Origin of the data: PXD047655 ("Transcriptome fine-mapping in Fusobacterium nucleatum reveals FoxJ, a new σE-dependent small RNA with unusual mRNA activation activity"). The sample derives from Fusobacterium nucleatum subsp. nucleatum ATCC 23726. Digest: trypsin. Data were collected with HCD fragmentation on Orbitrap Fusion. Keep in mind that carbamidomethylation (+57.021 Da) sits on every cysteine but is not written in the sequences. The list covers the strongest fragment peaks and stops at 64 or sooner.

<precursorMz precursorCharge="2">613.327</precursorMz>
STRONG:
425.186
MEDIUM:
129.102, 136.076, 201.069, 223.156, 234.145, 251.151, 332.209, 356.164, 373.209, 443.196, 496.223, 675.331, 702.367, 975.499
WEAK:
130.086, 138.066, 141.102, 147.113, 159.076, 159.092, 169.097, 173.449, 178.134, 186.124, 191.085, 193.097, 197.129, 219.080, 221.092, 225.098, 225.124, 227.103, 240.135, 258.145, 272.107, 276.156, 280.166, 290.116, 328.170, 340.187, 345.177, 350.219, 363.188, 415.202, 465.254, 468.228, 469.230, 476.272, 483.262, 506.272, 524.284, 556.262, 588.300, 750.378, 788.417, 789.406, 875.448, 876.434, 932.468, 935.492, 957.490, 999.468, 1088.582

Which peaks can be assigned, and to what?
147.113 y_1
234.145 y_2
363.188 y_3
476.272 y_4
702.367 y_6
789.406 y_7
876.434 y_8
975.499 y_9
1088.582 y_10
251.151 b_2
350.219 b_3
524.284 b_5
750.378 b_7
129.102 y_1-18
130.086 y_1-17
345.177 y_3-18
957.490 y_9-18
332.209 b_3-18
506.272 b_5-18
223.156 a_2
340.187 internal PEL
469.230 internal PELE
556.262 internal PELES

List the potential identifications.
HIVSSPELESK [0.99]
Likely co-fragmented peptide: AGYGSISSQPEK, 2+, precursor 612.30. Ions: y_2 276.156, y_3 373.209, y_5 588.300, y_6 675.331, y_7 788.417, y_8 875.448, y_9 932.468